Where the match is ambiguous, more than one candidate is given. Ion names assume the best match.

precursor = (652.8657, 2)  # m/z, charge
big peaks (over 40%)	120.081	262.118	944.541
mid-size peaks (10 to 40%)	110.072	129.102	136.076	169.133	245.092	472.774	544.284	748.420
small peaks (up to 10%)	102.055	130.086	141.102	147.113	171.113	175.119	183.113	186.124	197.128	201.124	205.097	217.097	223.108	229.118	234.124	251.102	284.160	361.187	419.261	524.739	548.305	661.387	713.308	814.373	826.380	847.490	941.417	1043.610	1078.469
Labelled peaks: 147.113 (y1 +K); 419.261 (y3 +SK(cam)); 548.305 (y4 +E); 661.387 (y5 +L); 748.420 (y6 +S); 847.490 (y7 +V); 944.541 (y8 +P); 472.774 (y8 2+); 1043.610 (y9 +V); 262.118 (b2 +FN); 361.187 (b3 +V); 129.102 (y1-H2O); 130.086 (y1-NH3); 245.092 (b2-NH3); 234.124 (a2); 169.133 (VP-CO internal); 183.113 (SL-H2O internal); 197.128 (VP internal); 201.124 (SL internal); 284.160 (PVS internal); 102.055 (immonium E); 120.081 (immonium F)
Matches:
  FNVPVSLESK(cam)K (prob. 70%)
Measured neutral mass: 1303.717 Da

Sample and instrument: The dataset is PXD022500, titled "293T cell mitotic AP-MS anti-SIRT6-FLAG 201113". The sample was obtained from Homo sapiens. Protease: trypsin. The peptide ions were fragmented by HCD; the mass spectrometer was Q Exactive HF.